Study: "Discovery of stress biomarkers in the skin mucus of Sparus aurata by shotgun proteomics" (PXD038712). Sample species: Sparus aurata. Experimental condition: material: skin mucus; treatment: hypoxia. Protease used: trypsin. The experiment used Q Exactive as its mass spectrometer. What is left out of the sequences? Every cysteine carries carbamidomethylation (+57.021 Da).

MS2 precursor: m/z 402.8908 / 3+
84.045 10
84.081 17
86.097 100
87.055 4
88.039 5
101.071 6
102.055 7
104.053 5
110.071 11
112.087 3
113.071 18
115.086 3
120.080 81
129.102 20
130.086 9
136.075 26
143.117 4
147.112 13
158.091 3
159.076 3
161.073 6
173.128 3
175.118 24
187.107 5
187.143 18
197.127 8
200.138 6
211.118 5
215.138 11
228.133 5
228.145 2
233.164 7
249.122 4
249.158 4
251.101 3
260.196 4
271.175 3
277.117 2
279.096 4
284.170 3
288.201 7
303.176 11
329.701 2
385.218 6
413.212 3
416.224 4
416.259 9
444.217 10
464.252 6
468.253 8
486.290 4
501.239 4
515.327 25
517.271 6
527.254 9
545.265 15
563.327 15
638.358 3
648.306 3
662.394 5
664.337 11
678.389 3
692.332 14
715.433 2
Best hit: ARSETFINLR (confident, 99%)
Molecular formula: C52H87N17O16; Mass error: -0.9 ppm; Bonds covered: 7 of 9; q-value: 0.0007; Order not fixed by the main ion series: A1-R2, I7-N8
Annotation: 84.05 (imm E-H2O), 86.10 (imm L/I), 87.06 (imm N), 102.06 (imm E), 112.09 (imm R-NH3), 120.08 (imm F), 158.09 (b3 2+), 175.12 (y1), 200.14 (internal-IN-CO), 211.12 (b2-NH3), 228.13 (internal-IN), 228.15 (b2), 249.12 (internal-TF), 271.18 (y2-NH3), 288.20 (y2), 385.22 (y3-NH3), 416.22 (a4), 444.22 (b4), 515.33 (y4), 517.27 (a5), 527.25 (b5-H2O), 545.27 (b5), 662.39 (y5), 664.34 (a6), 692.33 (b6)